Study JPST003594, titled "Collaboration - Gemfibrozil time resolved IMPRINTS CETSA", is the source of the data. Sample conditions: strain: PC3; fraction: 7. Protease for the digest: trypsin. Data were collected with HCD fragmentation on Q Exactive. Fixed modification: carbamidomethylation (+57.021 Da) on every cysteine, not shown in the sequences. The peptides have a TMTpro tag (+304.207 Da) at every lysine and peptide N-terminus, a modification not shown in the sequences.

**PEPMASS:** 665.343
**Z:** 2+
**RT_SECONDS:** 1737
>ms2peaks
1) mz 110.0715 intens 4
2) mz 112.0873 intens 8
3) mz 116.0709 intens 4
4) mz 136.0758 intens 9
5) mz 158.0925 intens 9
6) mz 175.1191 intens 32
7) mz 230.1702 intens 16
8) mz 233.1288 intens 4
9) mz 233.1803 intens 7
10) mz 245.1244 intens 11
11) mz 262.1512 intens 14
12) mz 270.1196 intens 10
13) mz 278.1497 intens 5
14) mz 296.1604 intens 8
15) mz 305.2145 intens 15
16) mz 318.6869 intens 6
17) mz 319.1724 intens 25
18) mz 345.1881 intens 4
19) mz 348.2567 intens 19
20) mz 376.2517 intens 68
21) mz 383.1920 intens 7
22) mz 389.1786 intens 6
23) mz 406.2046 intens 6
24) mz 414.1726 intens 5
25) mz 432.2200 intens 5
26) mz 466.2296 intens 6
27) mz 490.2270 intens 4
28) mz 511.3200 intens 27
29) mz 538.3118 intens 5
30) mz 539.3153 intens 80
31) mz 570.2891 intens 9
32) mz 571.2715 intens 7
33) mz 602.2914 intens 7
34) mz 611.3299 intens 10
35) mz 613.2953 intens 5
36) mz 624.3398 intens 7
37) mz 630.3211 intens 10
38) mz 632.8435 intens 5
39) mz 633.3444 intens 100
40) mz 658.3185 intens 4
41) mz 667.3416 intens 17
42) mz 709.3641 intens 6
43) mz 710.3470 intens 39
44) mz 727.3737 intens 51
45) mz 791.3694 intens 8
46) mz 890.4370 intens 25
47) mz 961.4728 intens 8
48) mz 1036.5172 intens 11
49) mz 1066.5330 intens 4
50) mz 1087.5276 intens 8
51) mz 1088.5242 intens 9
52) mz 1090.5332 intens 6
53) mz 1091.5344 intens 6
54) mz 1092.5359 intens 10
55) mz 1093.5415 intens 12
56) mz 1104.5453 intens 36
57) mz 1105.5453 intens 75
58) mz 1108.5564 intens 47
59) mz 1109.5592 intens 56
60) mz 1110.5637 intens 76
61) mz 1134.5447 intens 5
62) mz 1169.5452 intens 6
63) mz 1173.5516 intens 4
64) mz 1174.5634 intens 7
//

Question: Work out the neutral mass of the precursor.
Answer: Mass (neutral) 1328.671 Da, computed as (m/z − 1.00728) × 2.

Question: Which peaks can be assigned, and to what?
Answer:
ion	m/z
y1 +R	175.1191
y2 +S	262.1512
y7	791.3694
b1 +A	376.2517
b2 +Y	539.3153
y1-17	158.0925
y2-17	245.1244
y3-64	345.1881
y4-64	432.2200
y6-64	630.3211
y7-64	727.3737
y8-64	890.4370
a1	348.2567
a2	511.3200
prec-64^2	633.3444
int. PPT-18	278.1497
int. PPT	296.1604
int. PPTS	383.1920
Imm-R-17	112.0873
Imm-Y	136.0758
tag ion	305.2145

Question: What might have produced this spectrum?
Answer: AYPPTSM[+15.9949]SR
Posterior probability: 0.99
Alternatives: none found